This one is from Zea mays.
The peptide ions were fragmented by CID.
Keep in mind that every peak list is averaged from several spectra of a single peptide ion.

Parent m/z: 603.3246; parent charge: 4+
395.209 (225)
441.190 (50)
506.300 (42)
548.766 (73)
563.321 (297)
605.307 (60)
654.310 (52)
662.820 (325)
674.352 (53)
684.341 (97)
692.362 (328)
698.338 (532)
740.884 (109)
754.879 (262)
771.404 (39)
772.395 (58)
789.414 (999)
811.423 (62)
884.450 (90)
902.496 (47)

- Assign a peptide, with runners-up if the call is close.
  KFERPPEPDLDALLPEGFLAR - 0.99

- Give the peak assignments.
  y7++ 395.21
internal PDLD 441.19
y4 506.30
b9++ 548.77
y5 563.32
b10++ 605.31
b11-NH3++ 654.31
b11++ 662.82
y6-H2O 674.35
y6 692.36
b12++ 698.34
b13++ 754.88
y7-H2O 771.40
y7 789.41
b14++ 811.42
b7 884.45
y8 902.50

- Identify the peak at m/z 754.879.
  Ion: b13++. m/z: 754.879. Corresponds to the first 13 residues (KFERPPEPDLDAL), charge 2+.

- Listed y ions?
  y4, y5, y6, y7 and y8.

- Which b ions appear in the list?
  b7, b9, b10, b11, b12, b13 and b14.